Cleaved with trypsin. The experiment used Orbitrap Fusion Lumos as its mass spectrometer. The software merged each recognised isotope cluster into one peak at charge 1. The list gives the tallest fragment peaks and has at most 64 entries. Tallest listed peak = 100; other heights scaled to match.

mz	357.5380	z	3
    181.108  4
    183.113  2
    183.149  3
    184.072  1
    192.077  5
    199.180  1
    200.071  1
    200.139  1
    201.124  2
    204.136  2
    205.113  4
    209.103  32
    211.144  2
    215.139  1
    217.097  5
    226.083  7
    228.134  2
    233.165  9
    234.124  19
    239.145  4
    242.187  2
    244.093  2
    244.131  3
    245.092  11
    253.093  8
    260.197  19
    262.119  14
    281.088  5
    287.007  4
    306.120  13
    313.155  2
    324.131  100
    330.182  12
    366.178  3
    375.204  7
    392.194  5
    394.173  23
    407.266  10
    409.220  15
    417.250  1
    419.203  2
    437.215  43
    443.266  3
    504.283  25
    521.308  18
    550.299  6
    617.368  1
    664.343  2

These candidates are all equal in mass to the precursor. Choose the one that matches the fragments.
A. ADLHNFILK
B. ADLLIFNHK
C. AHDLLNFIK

C - AHDLLNFIK. Series b and y, matched ions: 2 for A, 0 for B and 9 for C.

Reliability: 0.99
Fragment assignments: a2 (181.108); internal LN-CO (200.139); y3 2+ (204.136); b2 (209.103); internal LN (228.134); internal NF-CO (234.124); y2-H2O (242.187); internal HD (253.093); y2 (260.197); internal NF (262.119); b3-H2O (306.120); b3 (324.131); internal HDL (366.178); internal LNF (375.204); y3 (407.266); a4 (409.220); b4-H2O (419.203); b4 (437.215); y4-NH3 (504.283); y4 (521.308); b5 (550.299); y5-NH3 (617.368); b6 (664.343)